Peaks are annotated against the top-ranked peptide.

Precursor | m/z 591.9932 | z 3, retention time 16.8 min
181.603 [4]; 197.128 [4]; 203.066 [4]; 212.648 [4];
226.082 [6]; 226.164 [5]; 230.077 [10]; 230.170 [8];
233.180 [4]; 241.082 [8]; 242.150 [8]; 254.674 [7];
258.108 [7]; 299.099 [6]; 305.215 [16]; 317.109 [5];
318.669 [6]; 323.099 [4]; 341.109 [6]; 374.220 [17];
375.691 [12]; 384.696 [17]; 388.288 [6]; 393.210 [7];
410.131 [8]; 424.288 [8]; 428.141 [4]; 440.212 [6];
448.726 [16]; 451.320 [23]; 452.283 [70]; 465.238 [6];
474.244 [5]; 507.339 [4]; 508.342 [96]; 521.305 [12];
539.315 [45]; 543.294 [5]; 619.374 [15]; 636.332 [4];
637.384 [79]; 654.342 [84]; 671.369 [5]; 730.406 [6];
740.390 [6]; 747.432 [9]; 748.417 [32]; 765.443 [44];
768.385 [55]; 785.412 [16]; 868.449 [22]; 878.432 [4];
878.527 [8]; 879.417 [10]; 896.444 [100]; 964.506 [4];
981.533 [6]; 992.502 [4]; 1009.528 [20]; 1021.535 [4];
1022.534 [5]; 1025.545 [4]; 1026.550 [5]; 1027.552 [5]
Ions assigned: 451.320: y1, 226.164: y1^2, 508.342: y2, 254.674: y2^2, 637.384: y3, 765.443: y4, 878.527: y5, 452.283: b1, 539.315: b2, 654.342: b3, 768.385: b4, 896.444: b5, 1009.528: b6, 619.374: y3-18, 747.432: y4-18, 748.417: y4-17, 374.220: y4-18^2, 521.305: b2-18, 636.332: b3-18, 878.432: b5-18, 879.417: b5-17, 992.502: b6-17, 424.288: a1, 740.390: a4, 868.449: a5, 981.533: a6, 203.066: internal-SD, 230.077: internal-DN, 242.150: internal-QL, 258.108: internal-QE, 299.099: internal-SDN-18, 317.109: internal-SDN, 305.215: tag ion
Possible peptides:
1) [TMTpro]-FSDNQLQEGK[TMTpro]: 0.99
Modified residues: a TMTpro tag on the N-terminus and a TMTpro tag on K10 | Elemental formula: C65[13C]14H126N16[15N]4O25 | Theoretical neutral mass: 1772.9554 Da | Error: +1.3 ppm | Explained intensity: 81% | Backbone bonds with an ion: 9 of 9 | Protein match: Transgelin-2 (Tagln2, Q9WVA4) | Protein positions: 162-171 | Observed mass: 1772.958 Da | Termini: one end was not made by the enzyme

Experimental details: The sample was obtained from Mus musculus. Conditions of this sample: multiplex: pooled TMTpro-16plex channels of mixed experimental conditions. Proteolysis: trypsin. MS/MS on Orbitrap Eclipse, fragmentation by HCD.